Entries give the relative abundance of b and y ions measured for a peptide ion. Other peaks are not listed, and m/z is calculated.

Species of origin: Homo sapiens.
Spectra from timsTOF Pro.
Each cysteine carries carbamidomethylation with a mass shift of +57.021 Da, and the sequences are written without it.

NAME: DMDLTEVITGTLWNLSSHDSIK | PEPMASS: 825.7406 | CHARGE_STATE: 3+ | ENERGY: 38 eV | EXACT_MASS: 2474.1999
  m/z = 247.075 | i = 28 | ion = b2
  m/z = 347.229 | i = 22 | ion = y3
  m/z = 362.102 | i = 100 | ion = b3
  m/z = 462.256 | i = 12 | ion = y4
  m/z = 475.186 | i = 21 | ion = b4
  m/z = 576.233 | i = 14 | ion = b5
  m/z = 599.315 | i = 20 | ion = y5
  m/z = 650.338 | i = 22 | ion = y11++
  m/z = 686.347 | i = 39 | ion = y6
  m/z = 705.276 | i = 17 | ion = b6
  m/z = 729.373 | i = 34 | ion = y13++
  m/z = 773.379 | i = 14 | ion = y7
  m/z = 779.897 | i = 23 | ion = y14++
  m/z = 804.344 | i = 27 | ion = b7
  m/z = 836.439 | i = 68 | ion = y15++
  m/z = 885.973 | i = 28 | ion = y16++
  m/z = 886.463 | i = 34 | ion = y8
  m/z = 917.428 | i = 14 | ion = b8
  m/z = 950.494 | i = 26 | ion = y17++
  m/z = 1000.506 | i = 19 | ion = y9
  m/z = 1001.018 | i = 64 | ion = y18++
  m/z = 1057.560 | i = 21 | ion = y19++
  m/z = 1115.073 | i = 28 | ion = y20++
  m/z = 1186.585 | i = 9 | ion = y10
  m/z = 1299.669 | i = 12 | ion = y11
  m/z = 1457.738 | i = 7 | ion = y13
  m/z = 1558.786 | i = 16 | ion = y14

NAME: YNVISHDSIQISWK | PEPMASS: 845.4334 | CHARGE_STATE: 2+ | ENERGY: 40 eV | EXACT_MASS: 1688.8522
  m/z = 278.114 | i = 58 | ion = b2
  m/z = 333.192 | i = 74 | ion = y2
  m/z = 377.182 | i = 59 | ion = b3
  m/z = 420.224 | i = 95 | ion = y3
  m/z = 490.266 | i = 54 | ion = b4
  m/z = 533.308 | i = 46 | ion = y4
  m/z = 577.298 | i = 64 | ion = b5
  m/z = 661.367 | i = 56 | ion = y5
  m/z = 774.451 | i = 98 | ion = y6
  m/z = 829.384 | i = 82 | ion = b7
  m/z = 861.483 | i = 48 | ion = y7
  m/z = 916.416 | i = 50 | ion = b8
  m/z = 976.510 | i = 42 | ion = y8
  m/z = 1029.500 | i = 67 | ion = b9
  m/z = 1113.569 | i = 38 | ion = y9
  m/z = 1157.559 | i = 38 | ion = b10
  m/z = 1200.601 | i = 99 | ion = y10
  m/z = 1270.643 | i = 28 | ion = b11
  m/z = 1313.685 | i = 86 | ion = y11
  m/z = 1357.675 | i = 100 | ion = b12
  m/z = 1412.753 | i = 7 | ion = y12

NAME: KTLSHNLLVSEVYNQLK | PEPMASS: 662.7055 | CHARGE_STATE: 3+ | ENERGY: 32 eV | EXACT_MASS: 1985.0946
  m/z = 341.188 | i = 53 | ion = b6++
  m/z = 397.730 | i = 56 | ion = b7++
  m/z = 454.272 | i = 55 | ion = b8++
  m/z = 502.298 | i = 36 | ion = y4
  m/z = 503.806 | i = 100 | ion = b9++
  m/z = 547.322 | i = 45 | ion = b10++
  m/z = 567.325 | i = 34 | ion = b5
  m/z = 611.843 | i = 69 | ion = b11++
  m/z = 661.377 | i = 42 | ion = b12++
  m/z = 665.362 | i = 39 | ion = y5
  m/z = 681.368 | i = 38 | ion = b6
  m/z = 764.430 | i = 29 | ion = y6
  m/z = 794.452 | i = 38 | ion = b7
  m/z = 893.473 | i = 25 | ion = y7
  m/z = 907.536 | i = 24 | ion = b8
  m/z = 980.505 | i = 21 | ion = y8
  m/z = 1006.604 | i = 59 | ion = b9
  m/z = 1079.573 | i = 47 | ion = y9
  m/z = 1192.657 | i = 27 | ion = y10

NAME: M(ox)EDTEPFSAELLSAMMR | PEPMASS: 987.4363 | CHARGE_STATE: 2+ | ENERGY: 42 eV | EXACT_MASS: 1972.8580
  m/z = 392.112 | i = 78 | ion = b3
  m/z = 437.200 | i = 64 | ion = y3
  m/z = 493.160 | i = 52 | ion = b4
  m/z = 595.269 | i = 51 | ion = y5
  m/z = 622.203 | i = 70 | ion = b5
  m/z = 708.353 | i = 33 | ion = y6
  m/z = 821.437 | i = 100 | ion = y7
  m/z = 950.480 | i = 46 | ion = y8
  m/z = 1352.670 | i = 73 | ion = y12

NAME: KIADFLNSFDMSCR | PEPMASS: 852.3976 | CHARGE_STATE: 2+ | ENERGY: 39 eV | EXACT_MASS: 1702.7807
  m/z = 428.250 | i = 51 | ion = b4
  m/z = 553.222 | i = 100 | ion = y4
  m/z = 575.319 | i = 52 | ion = b5
  m/z = 802.446 | i = 60 | ion = b7
  m/z = 815.317 | i = 39 | ion = y6
  m/z = 902.349 | i = 58 | ion = y7
  m/z = 1016.392 | i = 39 | ion = y8
  m/z = 1036.546 | i = 82 | ion = b9
  m/z = 1129.476 | i = 30 | ion = y9
  m/z = 1276.545 | i = 77 | ion = y10
  m/z = 1391.572 | i = 37 | ion = y11
  m/z = 1462.609 | i = 39 | ion = y12
  m/z = 1575.693 | i = 6 | ion = y13

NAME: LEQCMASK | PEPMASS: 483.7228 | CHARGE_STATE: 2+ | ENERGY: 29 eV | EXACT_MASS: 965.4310
  m/z = 305.182 | i = 100 | ion = y3
  m/z = 371.193 | i = 34 | ion = b3
  m/z = 436.222 | i = 27 | ion = y4
  m/z = 724.312 | i = 86 | ion = y6
  m/z = 853.354 | i = 67 | ion = y7

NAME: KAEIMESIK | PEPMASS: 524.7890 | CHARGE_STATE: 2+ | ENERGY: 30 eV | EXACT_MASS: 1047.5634
  m/z = 347.229 | i = 46 | ion = y3
  m/z = 442.266 | i = 66 | ion = b4
  m/z = 476.271 | i = 100 | ion = y4
  m/z = 573.307 | i = 83 | ion = b5
  m/z = 607.312 | i = 43 | ion = y5
  m/z = 702.349 | i = 48 | ion = b6
  m/z = 720.396 | i = 25 | ion = y6
  m/z = 789.381 | i = 15 | ion = b7
  m/z = 849.439 | i = 25 | ion = y7
  m/z = 902.465 | i = 43 | ion = b8
  m/z = 920.476 | i = 23 | ion = y8

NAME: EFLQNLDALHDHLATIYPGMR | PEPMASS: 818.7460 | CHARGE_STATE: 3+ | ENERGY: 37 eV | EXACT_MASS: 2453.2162
  m/z = 277.118 | i = 64 | ion = b2
  m/z = 312.152 | i = 59 | ion = y5++
  m/z = 390.202 | i = 44 | ion = b3
  m/z = 460.234 | i = 61 | ion = y4
  m/z = 518.261 | i = 51 | ion = b4
  m/z = 591.301 | i = 50 | ion = b10++
  m/z = 623.297 | i = 54 | ion = y5
  m/z = 632.304 | i = 88 | ion = b5
  m/z = 705.851 | i = 32 | ion = y12++
  m/z = 736.381 | i = 50 | ion = y6
  m/z = 745.388 | i = 46 | ion = b6
  m/z = 762.393 | i = 54 | ion = y13++
  m/z = 773.886 | i = 61 | ion = b13++
  m/z = 797.912 | i = 68 | ion = y14++
  m/z = 809.405 | i = 90 | ion = b14++
  m/z = 837.429 | i = 57 | ion = y7
  m/z = 855.425 | i = 51 | ion = y15++
  m/z = 908.466 | i = 62 | ion = y8
  m/z = 911.967 | i = 100 | ion = y16++
  m/z = 931.452 | i = 58 | ion = b8
  m/z = 968.989 | i = 91 | ion = y17++
  m/z = 998.002 | i = 94 | ion = b17++
  m/z = 1021.550 | i = 93 | ion = y9
  m/z = 1033.018 | i = 69 | ion = y18++
  m/z = 1089.560 | i = 59 | ion = y19++
  m/z = 1158.609 | i = 19 | ion = y10
  m/z = 1273.636 | i = 37 | ion = y11

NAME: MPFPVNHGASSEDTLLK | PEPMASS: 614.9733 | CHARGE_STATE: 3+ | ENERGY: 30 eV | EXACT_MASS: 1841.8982
  m/z = 229.101 | i = 29 | ion = b2
  m/z = 260.197 | i = 30 | ion = y2
  m/z = 373.281 | i = 31 | ion = y3
  m/z = 376.169 | i = 31 | ion = b3
  m/z = 474.329 | i = 26 | ion = y4
  m/z = 572.290 | i = 34 | ion = b5
  m/z = 579.293 | i = 41 | ion = y11++
  m/z = 636.315 | i = 26 | ion = y12++
  m/z = 685.296 | i = 27 | ion = b13++
  m/z = 685.849 | i = 32 | ion = y13++
  m/z = 686.333 | i = 14 | ion = b6
  m/z = 718.398 | i = 13 | ion = y6
  m/z = 734.376 | i = 100 | ion = y14++
  m/z = 805.430 | i = 15 | ion = y7
  m/z = 807.910 | i = 30 | ion = y15++
  m/z = 856.436 | i = 45 | ion = y16++
  m/z = 892.462 | i = 22 | ion = y8
  m/z = 963.499 | i = 27 | ion = y9
  m/z = 1020.521 | i = 36 | ion = y10
  m/z = 1125.515 | i = 16 | ion = b11
  m/z = 1157.580 | i = 13 | ion = y11
  m/z = 1467.744 | i = 6 | ion = y14
  m/z = 1470.632 | i = 13 | ion = b14

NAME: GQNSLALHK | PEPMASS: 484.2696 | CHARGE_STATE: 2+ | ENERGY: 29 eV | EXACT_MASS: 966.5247
  m/z = 284.172 | i = 41 | ion = y2
  m/z = 300.130 | i = 31 | ion = b3
  m/z = 387.162 | i = 28 | ion = b4
  m/z = 397.256 | i = 100 | ion = y3
  m/z = 468.293 | i = 40 | ion = y4
  m/z = 571.283 | i = 48 | ion = b6
  m/z = 581.377 | i = 56 | ion = y5
  m/z = 668.409 | i = 35 | ion = y6
  m/z = 684.367 | i = 24 | ion = b7
  m/z = 782.452 | i = 65 | ion = y7

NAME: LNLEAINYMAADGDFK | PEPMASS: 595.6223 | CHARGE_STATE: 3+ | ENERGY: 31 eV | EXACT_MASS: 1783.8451
  m/z = 228.134 | i = 38 | ion = b2
  m/z = 294.181 | i = 37 | ion = y2
  m/z = 341.218 | i = 37 | ion = b3
  m/z = 409.208 | i = 43 | ion = y3
  m/z = 466.230 | i = 100 | ion = y4
  m/z = 470.261 | i = 35 | ion = b4
  m/z = 541.298 | i = 43 | ion = b5
  m/z = 581.257 | i = 26 | ion = y5
  m/z = 652.294 | i = 32 | ion = y6
  m/z = 654.382 | i = 36 | ion = b6
  m/z = 723.331 | i = 58 | ion = y7
  m/z = 768.425 | i = 50 | ion = b7
  m/z = 854.371 | i = 37 | ion = y8
  m/z = 931.488 | i = 24 | ion = b8
  m/z = 1017.435 | i = 42 | ion = y9